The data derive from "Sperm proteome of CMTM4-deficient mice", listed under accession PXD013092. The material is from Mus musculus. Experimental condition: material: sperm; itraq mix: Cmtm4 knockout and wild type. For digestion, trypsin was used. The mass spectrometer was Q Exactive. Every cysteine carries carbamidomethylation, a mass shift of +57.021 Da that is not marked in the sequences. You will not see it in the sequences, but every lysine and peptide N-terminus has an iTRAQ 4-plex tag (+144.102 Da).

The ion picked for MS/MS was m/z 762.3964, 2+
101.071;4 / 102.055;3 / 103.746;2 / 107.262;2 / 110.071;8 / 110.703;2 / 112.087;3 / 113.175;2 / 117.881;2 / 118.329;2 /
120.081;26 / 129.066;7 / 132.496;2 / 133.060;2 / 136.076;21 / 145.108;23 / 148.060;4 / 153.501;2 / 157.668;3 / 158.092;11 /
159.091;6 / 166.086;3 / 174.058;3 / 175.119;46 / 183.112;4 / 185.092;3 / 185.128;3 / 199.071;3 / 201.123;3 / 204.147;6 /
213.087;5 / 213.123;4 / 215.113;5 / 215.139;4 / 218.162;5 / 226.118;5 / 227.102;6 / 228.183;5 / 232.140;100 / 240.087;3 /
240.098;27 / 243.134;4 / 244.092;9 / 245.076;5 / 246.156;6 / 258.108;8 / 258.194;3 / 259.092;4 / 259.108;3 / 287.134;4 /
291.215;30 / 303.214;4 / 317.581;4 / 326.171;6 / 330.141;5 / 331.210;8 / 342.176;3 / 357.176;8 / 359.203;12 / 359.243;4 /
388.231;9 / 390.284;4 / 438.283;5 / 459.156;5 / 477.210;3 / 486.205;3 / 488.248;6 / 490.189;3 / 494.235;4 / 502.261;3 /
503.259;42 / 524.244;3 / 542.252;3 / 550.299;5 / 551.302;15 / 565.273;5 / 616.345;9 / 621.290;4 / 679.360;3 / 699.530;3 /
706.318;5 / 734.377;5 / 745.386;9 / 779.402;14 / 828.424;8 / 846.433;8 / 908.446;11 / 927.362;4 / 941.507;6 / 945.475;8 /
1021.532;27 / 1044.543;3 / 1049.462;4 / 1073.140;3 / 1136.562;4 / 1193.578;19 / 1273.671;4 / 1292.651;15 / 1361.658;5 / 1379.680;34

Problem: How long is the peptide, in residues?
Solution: Number of residues: 13.

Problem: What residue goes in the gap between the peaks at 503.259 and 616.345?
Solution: The two peaks differ by 113.086; this matches leucine or isoleucine (L/I), residue mass 113.084.

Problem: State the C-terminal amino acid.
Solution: R = arginine.

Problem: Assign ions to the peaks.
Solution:
175.12,y_1 +R
494.24,y_4 +FDG
565.27,y_5 +A
779.40,y_7 +TL
908.45,y_8 +E
1021.53,y_9 +L
1136.56,y_10 +D
1193.58,y_11 +G
232.14,b_1 +S
331.21,b_2 +V
388.23,b_3 +G
503.26,b_4 +D
616.35,b_5 +L
745.39,b_6 +E
846.43,b_7 +T
1292.65,b_11
158.09,y_1-NH3
215.11,y_2-NH3
330.14,y_3-NH3
477.21,y_4-NH3
502.26,y_9-H2O²⁺
828.42,b_7-H2O
941.51,b_8-H2O
204.15,a_1
303.21,a_2
185.13,LA internal
215.14,TL internal
243.13,LE internal
102.06,immonium E
112.09,immonium R-NH3
120.08,immonium F
145.11,whole tag

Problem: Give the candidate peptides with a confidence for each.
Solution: {"SVGDLETLAFDGR": 0.99}

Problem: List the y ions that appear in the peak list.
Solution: y1, y4, y5, y7, y8, y9, y10 and y11.